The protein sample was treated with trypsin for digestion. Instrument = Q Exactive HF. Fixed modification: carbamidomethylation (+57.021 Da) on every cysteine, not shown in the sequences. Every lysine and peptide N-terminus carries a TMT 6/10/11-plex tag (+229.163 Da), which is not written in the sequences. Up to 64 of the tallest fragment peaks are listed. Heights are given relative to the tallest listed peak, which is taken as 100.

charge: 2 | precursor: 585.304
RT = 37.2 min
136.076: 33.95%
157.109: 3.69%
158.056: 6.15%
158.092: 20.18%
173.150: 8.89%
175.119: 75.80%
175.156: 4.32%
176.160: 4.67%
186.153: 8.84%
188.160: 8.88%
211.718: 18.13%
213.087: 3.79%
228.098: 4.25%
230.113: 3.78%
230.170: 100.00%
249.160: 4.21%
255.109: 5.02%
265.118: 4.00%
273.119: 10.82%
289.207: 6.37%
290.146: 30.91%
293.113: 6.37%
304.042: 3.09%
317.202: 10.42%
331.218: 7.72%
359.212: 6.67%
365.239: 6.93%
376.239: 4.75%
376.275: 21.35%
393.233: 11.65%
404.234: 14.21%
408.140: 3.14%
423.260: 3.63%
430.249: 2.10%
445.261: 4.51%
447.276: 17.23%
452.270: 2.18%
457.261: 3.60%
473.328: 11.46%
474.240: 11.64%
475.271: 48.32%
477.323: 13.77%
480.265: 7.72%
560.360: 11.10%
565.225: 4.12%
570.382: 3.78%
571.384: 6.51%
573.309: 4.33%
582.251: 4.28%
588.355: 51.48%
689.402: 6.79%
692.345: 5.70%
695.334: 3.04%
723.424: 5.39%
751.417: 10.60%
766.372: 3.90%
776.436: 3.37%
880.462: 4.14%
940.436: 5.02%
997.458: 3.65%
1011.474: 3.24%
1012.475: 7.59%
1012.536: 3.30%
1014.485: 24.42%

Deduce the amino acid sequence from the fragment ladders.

Neutral mass 1168.593 Da (precursor m/z 585.304, 2+).

Stepping through the y ions from the C-terminus, beginning from water plus a proton (19.018):
y1 175.119: +156.101 = R
y2 290.146: +115.027 = D
y4 582.251: +292.105 = a gap that fits E + Y (order open)
y5 695.334: +113.083 = L/I
y6 766.372: +71.038 = A
Remaining mass between the last y ion and MH+: 403.23 = perhaps S + S, after taking off the terminal +229.16

b series read N-terminus first; origin at a proton (1.007):
b1 317.202: +316.195 = S with the terminal +229.16
b2 404.234: +87.032 = S
b3 475.271: +71.037 = A
b4 588.355: +113.084 = L/I
b5 751.417: +163.062 = Y
b6 880.462: +129.045 = E
Last b ion to whole peptide (MH+, less water): 271.13 = a gap that fits D + R (order open)

The match is SSALYEDR (calculated mass 1168.593 Da). Note that the steps do not separate L from I.

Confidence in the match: confident, 99%
Annotated peaks:
175.119: y1
290.146: y2
582.251: y4
695.334: y5
766.372: y6
317.202: b1
404.234: b2
475.271: b3
588.355: b4
751.417: b5
880.462: b6
157.109: y1-H2O
158.092: y1-NH3
273.119: y2-NH3
565.225: y4-NH3
457.261: b3-H2O
289.207: a1
376.239: a2
447.276: a3
560.360: a4
723.424: a5
265.118: int. YE-CO
293.113: int. YE
408.140: int. YED
136.076: Y immonium
230.170: intact tag